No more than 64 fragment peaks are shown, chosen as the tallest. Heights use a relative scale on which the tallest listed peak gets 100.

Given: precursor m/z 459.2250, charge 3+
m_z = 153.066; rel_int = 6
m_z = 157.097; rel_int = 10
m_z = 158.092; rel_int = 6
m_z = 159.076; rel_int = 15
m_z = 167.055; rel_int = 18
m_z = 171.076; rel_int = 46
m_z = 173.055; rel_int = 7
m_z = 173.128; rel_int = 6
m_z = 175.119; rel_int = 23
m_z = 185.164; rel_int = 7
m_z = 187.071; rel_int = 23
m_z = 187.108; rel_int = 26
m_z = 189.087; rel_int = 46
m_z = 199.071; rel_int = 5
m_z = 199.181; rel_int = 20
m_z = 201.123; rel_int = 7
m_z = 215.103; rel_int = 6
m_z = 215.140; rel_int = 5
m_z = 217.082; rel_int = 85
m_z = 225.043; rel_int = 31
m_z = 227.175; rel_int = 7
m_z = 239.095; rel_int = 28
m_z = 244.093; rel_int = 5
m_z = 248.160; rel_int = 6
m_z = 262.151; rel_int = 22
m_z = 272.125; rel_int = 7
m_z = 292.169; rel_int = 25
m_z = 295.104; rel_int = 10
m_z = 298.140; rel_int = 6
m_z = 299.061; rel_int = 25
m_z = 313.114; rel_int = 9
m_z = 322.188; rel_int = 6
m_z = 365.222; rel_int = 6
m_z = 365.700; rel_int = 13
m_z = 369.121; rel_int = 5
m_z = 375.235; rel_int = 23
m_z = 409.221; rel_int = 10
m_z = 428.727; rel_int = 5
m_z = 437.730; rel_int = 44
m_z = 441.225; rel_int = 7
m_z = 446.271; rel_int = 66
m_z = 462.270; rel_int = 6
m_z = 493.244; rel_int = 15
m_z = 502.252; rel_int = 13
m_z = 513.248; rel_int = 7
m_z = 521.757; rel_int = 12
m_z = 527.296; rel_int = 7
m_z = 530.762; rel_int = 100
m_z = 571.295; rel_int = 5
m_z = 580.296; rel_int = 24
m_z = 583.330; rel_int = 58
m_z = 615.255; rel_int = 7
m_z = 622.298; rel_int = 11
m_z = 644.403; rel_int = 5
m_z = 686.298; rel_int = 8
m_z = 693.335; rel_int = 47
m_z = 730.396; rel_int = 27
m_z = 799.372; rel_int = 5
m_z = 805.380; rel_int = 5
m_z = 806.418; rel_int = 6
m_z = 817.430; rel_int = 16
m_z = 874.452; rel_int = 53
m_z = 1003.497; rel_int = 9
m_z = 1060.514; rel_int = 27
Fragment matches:
157.097  int. VG
158.092  y1-NH3
159.076  int. GE-CO
173.128  int. IS-CO
175.119  y1
187.071  int. GE
187.108  int. DV-CO
189.087  a2
199.071  b2-H2O
201.123  int. IS
215.103  int. DV
217.082  b2
244.093  int. GEG
262.151  y2
272.125  int. DVG
292.169  y5^2
298.140  b3-H2O
322.188  int. HAI
365.700  y6^2
375.235  y3
409.221  y7^2
428.727  y8-H2O^2
437.730  y8^2
446.271  y4
493.244  y9-H2O^2
502.252  y9^2
521.757  y10-H2O^2
530.762  y10^2
571.295  y11-H2O^2
580.296  y11^2
583.330  y5
730.396  y6
817.430  y7
874.452  y8
1003.497  y9
1060.514  y10
Assignment: TDVGEGSFHAISR (confidence 0.99)
Molecular formula: C58H90N18O21; Monoisotopic mass: 1374.6528 Da; Explained intensity: 70%

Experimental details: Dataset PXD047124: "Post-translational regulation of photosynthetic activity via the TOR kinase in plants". organism=Nicotiana benthamiana. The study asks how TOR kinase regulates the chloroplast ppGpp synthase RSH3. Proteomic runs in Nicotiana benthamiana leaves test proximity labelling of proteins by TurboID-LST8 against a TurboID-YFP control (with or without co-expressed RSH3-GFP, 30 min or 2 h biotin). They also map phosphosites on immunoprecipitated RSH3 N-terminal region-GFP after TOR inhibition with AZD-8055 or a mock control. Sample conditions: material: leaf; treatment: biotin labelling; time: 30 min; extract: streptavidin enrichment of biotinylated proteins. The protein sample was treated with trypsin for digestion. Run on Q Exactive, fragmented with HCD.